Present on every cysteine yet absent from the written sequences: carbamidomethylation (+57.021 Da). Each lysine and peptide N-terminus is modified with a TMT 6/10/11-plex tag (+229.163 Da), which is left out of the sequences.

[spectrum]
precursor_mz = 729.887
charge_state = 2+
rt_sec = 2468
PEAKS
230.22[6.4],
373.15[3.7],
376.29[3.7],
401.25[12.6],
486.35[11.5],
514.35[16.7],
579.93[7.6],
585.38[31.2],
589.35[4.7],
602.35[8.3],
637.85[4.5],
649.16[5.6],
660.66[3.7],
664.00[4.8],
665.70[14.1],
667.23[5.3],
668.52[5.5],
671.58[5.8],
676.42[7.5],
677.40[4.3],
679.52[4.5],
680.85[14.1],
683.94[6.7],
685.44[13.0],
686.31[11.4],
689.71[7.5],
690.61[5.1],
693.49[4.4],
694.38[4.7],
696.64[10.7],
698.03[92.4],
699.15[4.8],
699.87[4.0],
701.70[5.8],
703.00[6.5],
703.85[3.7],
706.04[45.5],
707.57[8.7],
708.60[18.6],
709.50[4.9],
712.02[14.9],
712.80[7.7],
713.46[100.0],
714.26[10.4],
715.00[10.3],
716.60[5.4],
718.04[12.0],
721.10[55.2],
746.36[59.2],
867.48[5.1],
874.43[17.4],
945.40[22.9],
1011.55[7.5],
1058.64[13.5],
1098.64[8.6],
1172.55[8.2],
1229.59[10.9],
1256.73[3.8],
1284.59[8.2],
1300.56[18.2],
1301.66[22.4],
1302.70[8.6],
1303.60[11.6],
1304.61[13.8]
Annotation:
401.25 → b2
486.35 → a3
514.35 → b3
585.38 → b4
685.44 → a5
713.46 → b5
721.10 → precursor-H2O^2
746.36 → y7
867.48 → b7
874.43 → y8
945.40 → y9
1011.55 → b9
1058.64 → y10
1098.64 → b10
1172.55 → y11
1256.73 → a11
1284.59 → b11
Best candidate: GNLAQPGGSSWR - 99%
Modified residues: only the fixed ones | Monoisotopic mass: 1457.7578 Da | Share of listed intensity explained: 44% | Protein: Zinc transporter ZIP11 (SLC39A11, Q8N1S5) | Location: 181-192 | Species: Homo sapiens | Observed mass: 1457.759 Da

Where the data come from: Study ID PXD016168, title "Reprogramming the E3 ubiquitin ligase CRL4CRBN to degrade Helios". Sample from Homo sapiens. Sample details: run type: fraction series; strain: Jurkat; material: cells; health: T-cell acute lymphoblastic leukemia cell line; time: 4 hours; tmt channels: vehicle (DMSO) x3, ALV1 1 µM, ALV2 1 µM; fraction: 7. Digestion: trypsin. Precursors were fragmented using CID; instrument: Orbitrap Fusion Lumos. Expect fragment mass errors of up to 0.5 m/z.